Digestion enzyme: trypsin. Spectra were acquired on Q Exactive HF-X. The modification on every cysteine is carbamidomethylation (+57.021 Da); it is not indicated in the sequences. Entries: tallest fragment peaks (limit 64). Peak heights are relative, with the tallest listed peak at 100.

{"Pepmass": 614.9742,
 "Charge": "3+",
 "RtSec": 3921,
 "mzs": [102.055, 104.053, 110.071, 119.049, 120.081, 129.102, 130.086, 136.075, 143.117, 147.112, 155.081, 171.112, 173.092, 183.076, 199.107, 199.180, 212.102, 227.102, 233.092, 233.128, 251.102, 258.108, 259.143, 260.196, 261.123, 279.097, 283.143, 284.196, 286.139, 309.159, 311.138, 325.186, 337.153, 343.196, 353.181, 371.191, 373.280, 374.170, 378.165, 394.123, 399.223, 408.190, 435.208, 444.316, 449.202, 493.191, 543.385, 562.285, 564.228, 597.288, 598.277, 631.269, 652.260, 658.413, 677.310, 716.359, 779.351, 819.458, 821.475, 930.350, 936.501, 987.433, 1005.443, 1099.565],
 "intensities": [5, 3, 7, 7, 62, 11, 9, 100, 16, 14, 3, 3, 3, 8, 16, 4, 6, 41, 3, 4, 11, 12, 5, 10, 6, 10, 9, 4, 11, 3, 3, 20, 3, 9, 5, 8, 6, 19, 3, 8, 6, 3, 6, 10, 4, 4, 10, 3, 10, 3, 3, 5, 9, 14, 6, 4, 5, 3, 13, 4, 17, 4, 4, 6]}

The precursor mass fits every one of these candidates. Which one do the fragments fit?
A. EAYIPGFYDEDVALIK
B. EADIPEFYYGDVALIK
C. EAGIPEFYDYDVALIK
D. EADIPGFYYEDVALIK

EAGIPEFYDYDVALIK, choice C.

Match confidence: confident, 99%
Annotation: imm Y at 136.075, imm F at 120.081, internal-PE at 227.102, internal-PEF at 374.170, y8+ at 936.501, internal-GI-CO at 143.117, internal-PE-CO at 199.107, y6+ at 658.413, y1+ at 147.112, y7+ at 821.475, b3+ at 258.108, y1-H2O+ at 129.102, internal-YD-CO at 251.102, internal-DVA at 286.139, internal-YD at 279.097, y5+ at 543.385, y4+ at 444.316, y2+ at 260.196, internal-PEFYD at 652.260, a4+ at 343.196, internal-FY-CO at 283.143, y1-NH3+ at 130.086, b2-H2O+ at 183.076, internal-DYD at 394.123, b4+ at 371.191, internal-DVAL at 399.223, y3+ at 373.280, y9+ at 1099.565, b4-H2O+ at 353.181, a1+ at 102.055, internal-VAL at 284.196, internal-YDVA at 449.202, internal-DYDV at 493.191, b6+ at 597.288, internal-GI at 171.112, a2+ at 173.092, internal-YDV at 378.165, internal-FY at 311.138